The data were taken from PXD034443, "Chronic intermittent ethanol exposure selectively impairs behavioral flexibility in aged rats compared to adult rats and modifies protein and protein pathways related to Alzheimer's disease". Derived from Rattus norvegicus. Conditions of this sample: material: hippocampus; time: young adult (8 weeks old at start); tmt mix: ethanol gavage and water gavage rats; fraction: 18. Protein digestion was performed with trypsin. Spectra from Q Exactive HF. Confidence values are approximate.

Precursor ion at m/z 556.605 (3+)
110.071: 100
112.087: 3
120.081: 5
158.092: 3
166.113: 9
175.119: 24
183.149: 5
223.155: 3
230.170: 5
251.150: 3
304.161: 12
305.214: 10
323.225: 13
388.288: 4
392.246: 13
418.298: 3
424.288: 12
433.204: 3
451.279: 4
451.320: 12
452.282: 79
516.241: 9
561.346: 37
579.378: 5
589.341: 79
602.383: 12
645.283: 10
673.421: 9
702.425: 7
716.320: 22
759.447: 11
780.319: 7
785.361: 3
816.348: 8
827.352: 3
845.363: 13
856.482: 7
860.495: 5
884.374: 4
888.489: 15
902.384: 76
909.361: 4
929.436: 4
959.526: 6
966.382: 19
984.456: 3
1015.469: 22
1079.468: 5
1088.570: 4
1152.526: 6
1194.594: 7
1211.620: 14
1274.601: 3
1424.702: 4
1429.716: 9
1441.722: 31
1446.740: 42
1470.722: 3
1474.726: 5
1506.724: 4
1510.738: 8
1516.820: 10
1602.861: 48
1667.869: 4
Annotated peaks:
mz,ion
175.119,y1 +R
304.161,y2 +E
433.204,y3 +E
780.319,y6 +AEM[Oxidation]
909.361,y7 +E
966.382,y8 +G
1079.468,y9 +L
452.282,b1 +[TMTpro]-F
589.341,b2 +H
702.425,b3 +L
759.447,b4 +G
888.489,b5 +E
959.526,b6 +A
1088.570,b7 +E
158.092,y1-NH3
516.241,y4-CH4SO
645.283,y5-CH4SO
716.320,y6-CH4SO
845.363,y7-CH4SO
902.384,y8-CH4SO
1015.469,y9-CH4SO
1152.526,y10-CH4SO
424.288,a1
561.346,a2
860.495,a5
223.155,int. HL-CO
251.150,int. HL
110.071,imm H
112.087,imm R-NH3
120.081,imm F
305.214,cleaved tag
Putative IDs:
- [TMTpro]-FHLGEAEM[Oxidation]EER: 0.99
Modified residues: a TMTpro tag on the N-terminus and oxidation on M8; Formula: C65[13C]7H111N17[15N]2O24S; Calculated monoisotopic mass: 1666.7946 Da; Share of listed intensity explained: 66%; Bond coverage: 10 of 10; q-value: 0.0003